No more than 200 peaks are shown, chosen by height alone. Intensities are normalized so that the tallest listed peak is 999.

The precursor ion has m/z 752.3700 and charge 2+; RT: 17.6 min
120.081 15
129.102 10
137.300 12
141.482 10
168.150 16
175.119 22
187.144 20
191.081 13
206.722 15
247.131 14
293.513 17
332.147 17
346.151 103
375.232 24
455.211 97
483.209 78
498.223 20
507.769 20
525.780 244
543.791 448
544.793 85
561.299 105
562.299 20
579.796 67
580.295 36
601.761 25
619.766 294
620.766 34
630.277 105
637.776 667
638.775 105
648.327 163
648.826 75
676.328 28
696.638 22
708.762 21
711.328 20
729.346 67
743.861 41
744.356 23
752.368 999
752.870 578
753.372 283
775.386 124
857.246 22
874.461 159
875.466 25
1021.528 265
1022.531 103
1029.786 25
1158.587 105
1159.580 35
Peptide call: (-17.03)-QPHHFVVDGELSR
P(correct): 99%
PTMs: cyclisation to pyroglutamate on the N-terminus
Formula: C67H98N20O20
Theoretical neutral mass: 1502.7266 Da
Matched intensity: 63%
Backbone bonds with an ion: 9 of 12
From protein: NGFI-A-binding protein 1 (NAB1, Q13506)
Organism: Homo sapiens
Measured neutral mass: 1502.725 Da
Peaks accounted for: 120.08 is imm. F; 175.12 is y(1); 191.08 is b(2)-18; 346.15 is b(3); 375.23 is y(3); 455.21 is a(4); 483.21 is b(4); 561.30 is y(5); 562.30 is y(5) isotope; 579.80 is y(10)^2; 580.30 is y(10)^2 isotope; 630.28 is b(5); 648.33 is y(11)^2; 648.83 is y(11)^2 isotope; 676.33 is y(6); 711.33 is b(6)-18; 729.35 is b(6); 743.86 is p-17^2; 752.37 is p^2; 752.87 is p^2 isotope; 753.37 is p^2 2nd isotope; 775.39 is y(7); 874.46 is y(8); 875.47 is y(8) isotope; 1021.53 is y(9); 1022.53 is y(9) isotope; 1158.59 is y(10); 1159.58 is y(10) isotope

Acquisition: This one is from Homo sapiens. Experimental condition: run type: fraction series; strain: HEK293; material: cells; fraction: 08. The sample was digested using trypsin. Spectra were acquired by HCD fragmentation.